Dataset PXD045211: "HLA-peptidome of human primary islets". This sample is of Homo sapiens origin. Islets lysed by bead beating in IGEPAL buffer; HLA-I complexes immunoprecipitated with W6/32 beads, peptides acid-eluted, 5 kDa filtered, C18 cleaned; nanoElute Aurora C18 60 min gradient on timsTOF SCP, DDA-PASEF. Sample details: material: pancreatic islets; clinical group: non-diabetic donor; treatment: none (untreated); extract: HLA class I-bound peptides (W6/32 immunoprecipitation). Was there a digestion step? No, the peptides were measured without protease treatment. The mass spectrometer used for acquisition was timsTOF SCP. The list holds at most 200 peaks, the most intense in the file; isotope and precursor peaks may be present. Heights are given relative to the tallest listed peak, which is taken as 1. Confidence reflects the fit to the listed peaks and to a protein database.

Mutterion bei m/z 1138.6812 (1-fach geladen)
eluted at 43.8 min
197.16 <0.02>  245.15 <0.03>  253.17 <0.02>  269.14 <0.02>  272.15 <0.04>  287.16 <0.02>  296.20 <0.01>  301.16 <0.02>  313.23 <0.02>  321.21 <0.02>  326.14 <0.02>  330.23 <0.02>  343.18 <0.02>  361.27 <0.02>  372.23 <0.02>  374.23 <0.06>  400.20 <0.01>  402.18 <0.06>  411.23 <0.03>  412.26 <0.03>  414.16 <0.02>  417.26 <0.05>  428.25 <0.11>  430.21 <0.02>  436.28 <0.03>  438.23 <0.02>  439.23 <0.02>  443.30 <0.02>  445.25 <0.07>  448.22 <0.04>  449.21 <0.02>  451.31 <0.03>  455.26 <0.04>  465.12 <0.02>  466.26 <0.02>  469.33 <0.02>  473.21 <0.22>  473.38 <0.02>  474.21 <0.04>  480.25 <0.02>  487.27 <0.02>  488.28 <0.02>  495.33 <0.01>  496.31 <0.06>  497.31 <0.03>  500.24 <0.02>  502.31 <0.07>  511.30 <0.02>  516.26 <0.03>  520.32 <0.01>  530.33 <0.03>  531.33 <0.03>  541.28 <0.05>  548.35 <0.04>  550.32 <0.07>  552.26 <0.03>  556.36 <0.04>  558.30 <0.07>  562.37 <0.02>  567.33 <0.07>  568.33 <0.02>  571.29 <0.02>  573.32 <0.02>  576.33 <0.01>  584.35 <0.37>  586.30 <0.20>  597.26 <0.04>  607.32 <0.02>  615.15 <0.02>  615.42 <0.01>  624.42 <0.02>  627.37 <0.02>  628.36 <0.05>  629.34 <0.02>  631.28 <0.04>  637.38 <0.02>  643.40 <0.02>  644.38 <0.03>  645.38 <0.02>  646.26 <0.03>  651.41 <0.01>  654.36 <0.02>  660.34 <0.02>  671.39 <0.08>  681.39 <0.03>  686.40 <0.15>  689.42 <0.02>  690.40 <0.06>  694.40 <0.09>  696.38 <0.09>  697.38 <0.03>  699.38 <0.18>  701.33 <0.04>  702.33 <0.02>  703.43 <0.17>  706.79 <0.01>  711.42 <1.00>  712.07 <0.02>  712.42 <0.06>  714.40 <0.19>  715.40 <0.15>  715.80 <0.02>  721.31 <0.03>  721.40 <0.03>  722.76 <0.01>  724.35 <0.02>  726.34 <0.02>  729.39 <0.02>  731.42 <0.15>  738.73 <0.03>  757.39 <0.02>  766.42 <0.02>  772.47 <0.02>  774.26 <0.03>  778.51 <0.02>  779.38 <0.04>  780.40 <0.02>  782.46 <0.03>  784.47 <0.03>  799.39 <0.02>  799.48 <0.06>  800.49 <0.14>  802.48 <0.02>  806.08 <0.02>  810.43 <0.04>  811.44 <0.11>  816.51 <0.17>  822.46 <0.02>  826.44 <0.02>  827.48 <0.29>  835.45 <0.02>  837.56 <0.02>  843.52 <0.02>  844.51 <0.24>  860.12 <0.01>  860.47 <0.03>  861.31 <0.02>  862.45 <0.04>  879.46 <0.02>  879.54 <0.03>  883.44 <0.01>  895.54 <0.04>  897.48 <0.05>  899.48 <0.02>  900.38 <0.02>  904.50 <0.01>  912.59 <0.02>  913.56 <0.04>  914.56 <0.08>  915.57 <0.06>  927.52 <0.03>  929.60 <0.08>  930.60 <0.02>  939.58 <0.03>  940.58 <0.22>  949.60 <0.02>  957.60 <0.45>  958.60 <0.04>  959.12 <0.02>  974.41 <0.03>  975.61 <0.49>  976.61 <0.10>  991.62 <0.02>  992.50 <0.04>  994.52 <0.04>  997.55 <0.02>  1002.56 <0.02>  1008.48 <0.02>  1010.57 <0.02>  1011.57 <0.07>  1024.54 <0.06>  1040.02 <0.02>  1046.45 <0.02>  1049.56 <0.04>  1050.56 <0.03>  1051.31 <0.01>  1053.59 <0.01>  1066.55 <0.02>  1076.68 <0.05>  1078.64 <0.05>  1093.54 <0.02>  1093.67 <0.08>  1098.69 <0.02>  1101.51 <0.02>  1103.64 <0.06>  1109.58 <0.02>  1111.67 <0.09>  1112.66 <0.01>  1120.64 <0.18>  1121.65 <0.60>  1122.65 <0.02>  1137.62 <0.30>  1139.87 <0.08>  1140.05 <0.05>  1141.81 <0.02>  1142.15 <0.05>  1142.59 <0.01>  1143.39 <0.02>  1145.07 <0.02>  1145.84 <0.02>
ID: KIADRFLLY
Probability: 99%
Modifications: none; Monoisotopic mass: 1137.6546 Da; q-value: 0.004; Protein's organism: Homo sapiens; Neutral mass: 1137.674 Da; Residues the ladder does not order: none
Peak labels:
313.23  b3
343.18  internal ADR
411.23  b4-NH3
417.26  internal RFL
428.25  b4
556.36  a5
567.33  b5-NH3
568.33  b5-NH3 isotope
584.35  b5
694.40  y5-NH3
703.43  a6
711.42  y5
712.42  y5 isotope
714.40  b6-NH3
715.40  b6-NH3 isotope
731.42  b6
816.51  a7
826.44  y6
827.48  b7-NH3
844.51  b7
879.46  y7-H2O
897.48  y7
929.60  a8
930.60  a8 isotope
939.58  b8-H2O
940.58  b8-NH3
957.60  b8
958.60  b8 isotope
1010.57  y8
1120.64  p-H2O
1121.65  p-NH3
1122.65  p-NH3 isotope